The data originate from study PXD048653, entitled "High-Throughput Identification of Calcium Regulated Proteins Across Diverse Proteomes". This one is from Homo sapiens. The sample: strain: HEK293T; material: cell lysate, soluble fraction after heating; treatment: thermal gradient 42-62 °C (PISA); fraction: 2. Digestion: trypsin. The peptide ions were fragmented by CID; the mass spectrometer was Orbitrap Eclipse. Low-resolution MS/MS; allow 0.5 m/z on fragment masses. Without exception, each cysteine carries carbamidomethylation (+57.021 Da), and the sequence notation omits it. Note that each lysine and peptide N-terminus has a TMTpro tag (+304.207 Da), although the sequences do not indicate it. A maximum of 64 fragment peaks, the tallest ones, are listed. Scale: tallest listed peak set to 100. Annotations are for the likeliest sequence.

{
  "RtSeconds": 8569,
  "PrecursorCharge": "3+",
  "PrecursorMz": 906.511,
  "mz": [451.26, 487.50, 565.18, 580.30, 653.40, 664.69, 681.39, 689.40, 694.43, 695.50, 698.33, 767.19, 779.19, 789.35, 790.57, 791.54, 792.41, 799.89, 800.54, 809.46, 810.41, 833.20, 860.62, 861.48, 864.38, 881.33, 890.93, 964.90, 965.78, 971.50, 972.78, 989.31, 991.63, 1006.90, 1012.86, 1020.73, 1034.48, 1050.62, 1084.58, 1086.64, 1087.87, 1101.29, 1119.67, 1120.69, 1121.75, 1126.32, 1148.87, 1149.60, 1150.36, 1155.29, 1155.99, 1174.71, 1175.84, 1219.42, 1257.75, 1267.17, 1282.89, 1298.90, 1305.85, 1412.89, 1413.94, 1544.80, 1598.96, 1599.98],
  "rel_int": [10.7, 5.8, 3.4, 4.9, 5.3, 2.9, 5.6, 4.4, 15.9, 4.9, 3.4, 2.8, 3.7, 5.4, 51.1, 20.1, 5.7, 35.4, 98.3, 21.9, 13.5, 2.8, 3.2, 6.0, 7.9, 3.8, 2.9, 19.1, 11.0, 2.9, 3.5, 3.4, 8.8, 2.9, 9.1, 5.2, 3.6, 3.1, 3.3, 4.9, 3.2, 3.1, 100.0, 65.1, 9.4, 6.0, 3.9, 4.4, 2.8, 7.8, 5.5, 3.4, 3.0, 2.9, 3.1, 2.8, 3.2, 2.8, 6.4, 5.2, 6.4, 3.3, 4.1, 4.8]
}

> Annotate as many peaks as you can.
b7 (1119.67) | b7 M+1 (1120.69) | y4 (790.57) | y11++ (799.89) | b14++ (964.90) | b3 (694.43) | y1 (451.26) | y15++ (1012.86) | b6 (991.63) | y8 (1305.85) | y8++ (653.40) | b10 (1412.89) | b3 M+1 (695.50) | y11 M+1 (1599.98) | y11 (1598.96) | y7 (1174.71) | b5-H2O (860.62) | y7 M+1 (1175.84)

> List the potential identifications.
LFEPSLQPPVMQQQPLEK (99%)

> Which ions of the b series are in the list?
b3, b6, b7, b10 and b14.

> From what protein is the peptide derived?
Nonsense-mediated mRNA decay factor SMG7 (SMG7, Q92540), residues 830 to 847.

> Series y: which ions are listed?
y1, y4, y7, y8, y11 and y15.

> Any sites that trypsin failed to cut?
Zero.